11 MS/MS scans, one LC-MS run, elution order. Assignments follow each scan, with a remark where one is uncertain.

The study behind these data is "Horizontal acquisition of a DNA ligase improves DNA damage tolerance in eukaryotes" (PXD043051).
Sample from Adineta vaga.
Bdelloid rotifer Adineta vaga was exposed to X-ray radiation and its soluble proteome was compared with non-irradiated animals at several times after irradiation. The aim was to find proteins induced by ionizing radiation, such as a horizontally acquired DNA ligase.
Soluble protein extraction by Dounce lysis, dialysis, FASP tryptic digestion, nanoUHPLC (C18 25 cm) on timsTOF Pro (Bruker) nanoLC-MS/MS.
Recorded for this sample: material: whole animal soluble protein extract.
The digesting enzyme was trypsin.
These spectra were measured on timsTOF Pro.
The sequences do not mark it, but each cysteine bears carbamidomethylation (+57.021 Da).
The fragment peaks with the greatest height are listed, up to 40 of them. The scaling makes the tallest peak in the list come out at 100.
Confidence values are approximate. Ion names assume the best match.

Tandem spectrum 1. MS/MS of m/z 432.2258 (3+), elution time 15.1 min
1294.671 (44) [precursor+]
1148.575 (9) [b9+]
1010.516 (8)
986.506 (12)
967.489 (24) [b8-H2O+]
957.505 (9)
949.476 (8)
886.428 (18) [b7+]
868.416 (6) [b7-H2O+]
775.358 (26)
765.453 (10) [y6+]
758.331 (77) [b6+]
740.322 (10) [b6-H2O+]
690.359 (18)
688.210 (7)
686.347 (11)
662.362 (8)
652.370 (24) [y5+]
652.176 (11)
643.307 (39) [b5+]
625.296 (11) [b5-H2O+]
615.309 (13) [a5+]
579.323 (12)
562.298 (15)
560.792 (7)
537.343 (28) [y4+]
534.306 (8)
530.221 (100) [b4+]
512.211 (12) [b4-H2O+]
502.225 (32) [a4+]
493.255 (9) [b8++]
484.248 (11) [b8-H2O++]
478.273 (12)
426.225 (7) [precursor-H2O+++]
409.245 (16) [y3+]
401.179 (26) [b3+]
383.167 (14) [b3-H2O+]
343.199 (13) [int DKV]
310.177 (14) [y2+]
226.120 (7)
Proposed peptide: ERDELDKVYK
Confidence: near certain, 99%
Not ruled out: none
Mass error: -0.7 ppm

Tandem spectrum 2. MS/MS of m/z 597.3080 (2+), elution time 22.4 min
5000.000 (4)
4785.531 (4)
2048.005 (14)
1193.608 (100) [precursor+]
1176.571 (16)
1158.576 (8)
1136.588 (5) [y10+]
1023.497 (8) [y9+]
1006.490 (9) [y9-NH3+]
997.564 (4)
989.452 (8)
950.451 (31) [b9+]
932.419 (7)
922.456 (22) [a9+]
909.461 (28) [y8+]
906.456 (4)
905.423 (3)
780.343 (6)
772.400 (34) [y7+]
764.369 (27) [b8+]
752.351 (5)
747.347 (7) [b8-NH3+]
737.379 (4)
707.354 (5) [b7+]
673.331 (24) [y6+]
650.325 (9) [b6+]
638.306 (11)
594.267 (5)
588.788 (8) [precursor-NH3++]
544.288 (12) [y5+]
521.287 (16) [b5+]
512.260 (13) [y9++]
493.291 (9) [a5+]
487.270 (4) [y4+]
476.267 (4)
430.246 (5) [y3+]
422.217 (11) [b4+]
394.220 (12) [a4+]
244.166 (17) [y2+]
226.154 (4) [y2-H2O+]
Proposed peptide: GINHVEGGWPK
Confidence: near certain, 99%
Not ruled out: none
Mass error: +2.1 ppm

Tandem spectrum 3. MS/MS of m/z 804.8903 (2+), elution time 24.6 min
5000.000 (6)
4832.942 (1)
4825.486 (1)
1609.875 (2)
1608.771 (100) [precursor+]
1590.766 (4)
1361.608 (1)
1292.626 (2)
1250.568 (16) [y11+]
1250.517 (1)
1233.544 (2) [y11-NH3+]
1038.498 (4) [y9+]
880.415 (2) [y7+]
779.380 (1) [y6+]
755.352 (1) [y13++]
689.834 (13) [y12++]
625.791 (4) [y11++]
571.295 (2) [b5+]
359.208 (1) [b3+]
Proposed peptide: VMKPDGTTECLTTR
Confidence: very likely, 90%
Not ruled out: none
Mass error: +0.8 ppm

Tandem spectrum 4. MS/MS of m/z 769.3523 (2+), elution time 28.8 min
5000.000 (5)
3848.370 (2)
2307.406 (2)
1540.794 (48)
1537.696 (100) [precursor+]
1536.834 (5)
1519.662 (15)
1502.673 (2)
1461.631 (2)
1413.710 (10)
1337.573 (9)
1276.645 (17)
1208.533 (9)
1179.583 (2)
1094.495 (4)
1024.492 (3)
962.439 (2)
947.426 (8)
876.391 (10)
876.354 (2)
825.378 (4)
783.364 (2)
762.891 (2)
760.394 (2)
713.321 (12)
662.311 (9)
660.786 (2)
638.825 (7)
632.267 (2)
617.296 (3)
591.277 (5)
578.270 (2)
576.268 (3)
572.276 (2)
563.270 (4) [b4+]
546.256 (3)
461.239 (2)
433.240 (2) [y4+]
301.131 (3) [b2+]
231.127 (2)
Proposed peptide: HYYVTYYDTQGK
Confidence: very likely, 90%
Not ruled out: none
Mass error: +1.0 ppm

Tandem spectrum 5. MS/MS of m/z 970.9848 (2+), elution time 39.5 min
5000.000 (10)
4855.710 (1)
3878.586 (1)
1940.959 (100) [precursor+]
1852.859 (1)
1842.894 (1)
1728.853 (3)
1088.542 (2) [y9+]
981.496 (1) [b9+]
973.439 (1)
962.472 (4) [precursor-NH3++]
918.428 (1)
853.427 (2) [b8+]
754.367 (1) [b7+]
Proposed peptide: VNANAFHVQNVEESVQR
Confidence: toss-up, 60%
Not ruled out: none

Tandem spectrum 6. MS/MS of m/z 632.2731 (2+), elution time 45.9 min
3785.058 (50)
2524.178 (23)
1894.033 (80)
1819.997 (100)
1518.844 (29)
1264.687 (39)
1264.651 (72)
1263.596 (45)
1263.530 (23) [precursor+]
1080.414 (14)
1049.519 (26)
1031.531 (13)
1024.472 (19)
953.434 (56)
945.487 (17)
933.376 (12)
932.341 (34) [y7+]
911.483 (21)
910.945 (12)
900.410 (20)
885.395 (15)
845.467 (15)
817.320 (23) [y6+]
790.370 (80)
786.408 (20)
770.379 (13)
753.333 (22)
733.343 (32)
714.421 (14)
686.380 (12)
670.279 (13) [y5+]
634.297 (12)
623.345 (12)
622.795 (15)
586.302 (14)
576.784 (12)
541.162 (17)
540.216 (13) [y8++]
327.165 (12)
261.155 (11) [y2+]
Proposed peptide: LAFDM[Oxidation]YDMNK
Confidence: very likely, 90%
Not ruled out: none
Mass error: +0.4 ppm

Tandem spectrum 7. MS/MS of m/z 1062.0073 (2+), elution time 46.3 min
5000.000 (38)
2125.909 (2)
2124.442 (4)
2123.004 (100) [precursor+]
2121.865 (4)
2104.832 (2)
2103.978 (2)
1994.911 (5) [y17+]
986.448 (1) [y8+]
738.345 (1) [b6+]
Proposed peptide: KHDLEDSLQAQQYFSDAK
Confidence: toss-up, 60%
Not ruled out: none

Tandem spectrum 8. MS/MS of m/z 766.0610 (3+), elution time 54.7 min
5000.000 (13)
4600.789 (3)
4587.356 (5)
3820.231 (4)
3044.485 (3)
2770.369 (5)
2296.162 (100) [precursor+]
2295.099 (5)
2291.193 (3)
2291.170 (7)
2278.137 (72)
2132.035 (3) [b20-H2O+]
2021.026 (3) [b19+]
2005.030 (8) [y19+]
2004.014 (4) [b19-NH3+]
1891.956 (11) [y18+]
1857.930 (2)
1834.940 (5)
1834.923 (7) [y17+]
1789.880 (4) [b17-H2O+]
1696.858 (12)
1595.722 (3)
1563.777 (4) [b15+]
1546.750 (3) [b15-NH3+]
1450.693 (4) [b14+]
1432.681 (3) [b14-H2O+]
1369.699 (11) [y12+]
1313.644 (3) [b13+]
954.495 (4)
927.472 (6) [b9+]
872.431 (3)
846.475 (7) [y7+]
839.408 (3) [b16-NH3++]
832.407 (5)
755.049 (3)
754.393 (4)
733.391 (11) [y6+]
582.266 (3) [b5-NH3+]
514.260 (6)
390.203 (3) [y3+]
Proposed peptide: QYIGHGGTLPGMTHLMLVNEK
Confidence: very likely, 90%
Not ruled out: none
Mass error: +4.7 ppm

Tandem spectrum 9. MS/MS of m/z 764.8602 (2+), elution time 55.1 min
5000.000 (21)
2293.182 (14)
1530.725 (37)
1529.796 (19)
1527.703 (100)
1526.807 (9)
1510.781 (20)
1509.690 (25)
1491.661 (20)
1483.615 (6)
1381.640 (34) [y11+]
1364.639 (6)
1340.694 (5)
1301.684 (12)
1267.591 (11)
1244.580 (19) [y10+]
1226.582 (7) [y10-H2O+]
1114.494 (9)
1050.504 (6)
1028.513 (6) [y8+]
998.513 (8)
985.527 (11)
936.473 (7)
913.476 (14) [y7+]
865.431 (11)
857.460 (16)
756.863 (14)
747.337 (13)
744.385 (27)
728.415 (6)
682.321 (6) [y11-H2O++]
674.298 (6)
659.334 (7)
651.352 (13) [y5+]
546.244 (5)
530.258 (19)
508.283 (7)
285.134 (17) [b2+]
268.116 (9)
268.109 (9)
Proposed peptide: FHSEDYVEFLSR
Confidence: very likely, 90%
Not ruled out: none
Mass error: +4.2 ppm

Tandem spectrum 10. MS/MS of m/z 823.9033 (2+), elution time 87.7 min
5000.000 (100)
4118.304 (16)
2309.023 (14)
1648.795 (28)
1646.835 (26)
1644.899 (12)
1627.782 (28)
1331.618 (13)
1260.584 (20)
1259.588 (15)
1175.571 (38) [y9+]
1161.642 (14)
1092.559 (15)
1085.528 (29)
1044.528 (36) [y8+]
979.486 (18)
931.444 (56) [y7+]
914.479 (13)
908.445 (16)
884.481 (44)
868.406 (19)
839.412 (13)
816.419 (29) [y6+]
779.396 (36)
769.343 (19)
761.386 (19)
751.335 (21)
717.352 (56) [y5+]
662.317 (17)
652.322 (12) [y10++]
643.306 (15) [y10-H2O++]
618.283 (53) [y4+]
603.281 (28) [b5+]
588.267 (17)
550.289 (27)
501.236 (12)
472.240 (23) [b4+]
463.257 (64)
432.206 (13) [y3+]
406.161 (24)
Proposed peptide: TLEQMLDVVWCPR
Confidence: near certain, 99%
Not ruled out: none
Mass error: -2.2 ppm

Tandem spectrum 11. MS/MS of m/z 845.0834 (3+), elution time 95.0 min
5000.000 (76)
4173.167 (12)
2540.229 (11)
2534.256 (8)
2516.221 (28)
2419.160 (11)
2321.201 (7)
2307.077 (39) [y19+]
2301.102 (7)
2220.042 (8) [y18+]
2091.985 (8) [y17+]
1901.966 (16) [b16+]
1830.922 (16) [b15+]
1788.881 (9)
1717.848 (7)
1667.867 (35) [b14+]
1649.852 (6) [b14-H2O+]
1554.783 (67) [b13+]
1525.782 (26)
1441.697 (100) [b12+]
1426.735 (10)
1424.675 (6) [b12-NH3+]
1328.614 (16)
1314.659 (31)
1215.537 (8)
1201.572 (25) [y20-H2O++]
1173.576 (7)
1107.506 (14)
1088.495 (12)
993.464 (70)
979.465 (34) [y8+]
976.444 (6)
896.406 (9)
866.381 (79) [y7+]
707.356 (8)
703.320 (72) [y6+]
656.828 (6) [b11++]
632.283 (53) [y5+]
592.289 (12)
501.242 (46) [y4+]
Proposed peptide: LLSQDYNHLLDELLYAMPNDR
Confidence: near certain, 99%
Not ruled out: none
Mass error: -1.4 ppm
Looks chimeric with: DDELTHLYTLILNPDNTYEVR, 3+, precursor 845.42. Ions: 896.406 (y7+), 993.464 (y8+), 1088.495 (b9+), 1107.506 (y9+), 1314.659 (b11+)